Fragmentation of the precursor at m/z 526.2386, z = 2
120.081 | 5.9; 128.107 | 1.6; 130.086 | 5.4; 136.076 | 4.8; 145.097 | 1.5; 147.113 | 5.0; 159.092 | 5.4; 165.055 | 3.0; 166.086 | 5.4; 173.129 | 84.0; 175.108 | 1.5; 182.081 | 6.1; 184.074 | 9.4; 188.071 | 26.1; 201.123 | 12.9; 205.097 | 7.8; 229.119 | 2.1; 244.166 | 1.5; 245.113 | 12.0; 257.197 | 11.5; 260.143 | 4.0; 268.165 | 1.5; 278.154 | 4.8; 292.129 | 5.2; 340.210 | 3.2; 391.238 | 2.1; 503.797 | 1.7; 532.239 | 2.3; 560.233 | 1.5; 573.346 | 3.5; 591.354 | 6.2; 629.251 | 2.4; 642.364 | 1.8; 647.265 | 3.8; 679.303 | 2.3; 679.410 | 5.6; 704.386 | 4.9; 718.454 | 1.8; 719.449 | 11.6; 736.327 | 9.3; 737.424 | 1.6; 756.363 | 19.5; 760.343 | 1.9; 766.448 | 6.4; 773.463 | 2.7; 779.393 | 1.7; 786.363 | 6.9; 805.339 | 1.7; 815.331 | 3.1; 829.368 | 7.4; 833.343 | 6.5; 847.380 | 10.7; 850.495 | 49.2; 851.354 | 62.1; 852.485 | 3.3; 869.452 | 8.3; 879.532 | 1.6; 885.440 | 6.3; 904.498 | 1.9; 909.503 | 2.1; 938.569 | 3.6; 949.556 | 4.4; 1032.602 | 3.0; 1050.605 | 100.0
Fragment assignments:
205.097 y1 +W
292.129 y2 +S
679.303 y6
736.327 y7 +G
851.354 y8 +D
201.123 b2 +SL
760.343 b8
847.380 b9 +S
833.343 y8-H2O
829.368 b9-H2O
173.129 a2
159.092 Imm-W
Ranking:
#1 SLDGKGDSSW - confident
Mods: none
Theoretical neutral mass: 1050.4618 Da
Precursor error: +0.8 ppm
Explained intensity: 35%
Source protein: Leucine-rich repeats and immunoglobulin-like domains protein 1 (LRIG1, Q96JA1)
Taxon: Homo sapiens

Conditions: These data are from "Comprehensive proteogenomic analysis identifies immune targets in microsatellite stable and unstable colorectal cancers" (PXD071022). Organism of origin: Homo sapiens. The sample: material: primary tumor tissue (colon); clinical group: gastrointestinal stromal tumor; extract: HLA class I peptides (W6/32 immunoprecipitation). There was no protease digestion in this experiment. Spectra from Orbitrap Ascend.